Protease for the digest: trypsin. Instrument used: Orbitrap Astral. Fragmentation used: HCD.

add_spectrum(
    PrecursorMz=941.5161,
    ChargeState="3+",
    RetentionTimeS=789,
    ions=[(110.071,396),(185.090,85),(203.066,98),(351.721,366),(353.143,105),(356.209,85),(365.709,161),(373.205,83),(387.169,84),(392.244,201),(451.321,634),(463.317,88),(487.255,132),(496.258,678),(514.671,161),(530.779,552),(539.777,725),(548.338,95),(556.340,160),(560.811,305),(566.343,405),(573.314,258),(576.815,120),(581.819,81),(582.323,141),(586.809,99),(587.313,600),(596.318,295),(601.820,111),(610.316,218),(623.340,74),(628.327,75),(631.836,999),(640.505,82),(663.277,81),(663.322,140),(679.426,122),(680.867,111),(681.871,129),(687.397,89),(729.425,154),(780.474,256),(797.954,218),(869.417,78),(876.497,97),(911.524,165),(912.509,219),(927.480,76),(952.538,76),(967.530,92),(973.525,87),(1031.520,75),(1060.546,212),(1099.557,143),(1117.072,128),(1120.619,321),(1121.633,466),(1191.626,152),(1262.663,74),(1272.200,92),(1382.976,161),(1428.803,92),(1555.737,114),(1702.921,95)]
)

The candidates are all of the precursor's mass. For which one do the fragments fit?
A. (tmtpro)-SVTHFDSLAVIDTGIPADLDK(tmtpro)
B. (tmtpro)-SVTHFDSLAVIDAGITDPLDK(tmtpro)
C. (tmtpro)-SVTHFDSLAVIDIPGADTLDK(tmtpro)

Choose C, (tmtpro)-SVTHFDSLAVIDIPGADTLDK(tmtpro). For the b and y ions, the match counts are 12 for A, 12 for B and 16 for C.

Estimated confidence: 0.99
Fragment ions: 631.84 = b9++ | 539.78 = b7++ | 496.26 = b6++ | 451.32 = y1 | 587.31 = b8-H2O++ | 566.34 = y2 | 110.07 = imm(H) | 1120.62 = y8 | 560.81 = y8++ | 596.32 = b8++ | 780.47 = y4 | 1060.55 = b7-H2O | 392.24 = b1 | 729.43 = b4 | 1191.63 = b8 | 487.26 = b6-H2O++ | 679.43 = y3 | 203.07 = int DS | 876.50 = b5 | 1702.92 = b13 | 548.34 = y2-H2O | 463.32 = a2 | 356.21 = b4-H2O++ | 1262.66 = b9